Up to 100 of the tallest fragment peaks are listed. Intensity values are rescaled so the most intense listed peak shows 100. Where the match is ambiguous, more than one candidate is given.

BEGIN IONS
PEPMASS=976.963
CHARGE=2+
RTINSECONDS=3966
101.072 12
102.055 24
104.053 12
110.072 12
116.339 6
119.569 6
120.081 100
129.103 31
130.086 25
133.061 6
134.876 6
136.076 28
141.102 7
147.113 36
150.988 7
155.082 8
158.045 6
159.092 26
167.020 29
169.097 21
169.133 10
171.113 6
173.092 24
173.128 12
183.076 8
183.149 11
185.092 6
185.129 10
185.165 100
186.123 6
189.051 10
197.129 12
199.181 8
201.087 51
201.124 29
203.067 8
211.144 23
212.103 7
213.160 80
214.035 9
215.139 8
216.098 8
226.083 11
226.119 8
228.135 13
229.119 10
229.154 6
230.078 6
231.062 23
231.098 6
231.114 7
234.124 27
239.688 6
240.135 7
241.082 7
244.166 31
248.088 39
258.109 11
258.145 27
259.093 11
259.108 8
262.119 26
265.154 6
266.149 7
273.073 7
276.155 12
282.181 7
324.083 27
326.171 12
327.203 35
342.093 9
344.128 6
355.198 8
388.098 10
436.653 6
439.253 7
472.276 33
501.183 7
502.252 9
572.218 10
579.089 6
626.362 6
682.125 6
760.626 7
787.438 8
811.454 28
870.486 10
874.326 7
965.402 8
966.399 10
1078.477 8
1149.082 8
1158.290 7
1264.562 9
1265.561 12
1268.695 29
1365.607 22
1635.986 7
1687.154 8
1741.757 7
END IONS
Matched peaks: 102.055 is immonium E, 104.053 is immonium M, 120.081 is immonium F, 159.092 is immonium W, 185.165 is a2+, 213.160 is b2+, 230.078 is y2-H2O+, 231.062 is y2-NH3+, 248.088 is y2+, 327.203 is b3+, 965.402 is y8+, 1078.477 is y9+, 1264.562 is y10+, 1265.561 is y10+ isotope, 1365.607 is y11+
Possible peptides:
* VLNFNTWIRETMAEND: probable
Mods: none
Molecular formula: C85H129N23O28S
Calculated mass: 1951.9098 Da
Share of listed intensity explained: 32%
Backbone bonds with an ion: 7 of 15

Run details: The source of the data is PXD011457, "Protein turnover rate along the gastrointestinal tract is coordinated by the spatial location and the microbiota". The origin of the sample is Mus musculus. Sample conditions: treatment: germ-free. The protein sample was treated with trypsin for digestion. Precursor fragmentation: HCD.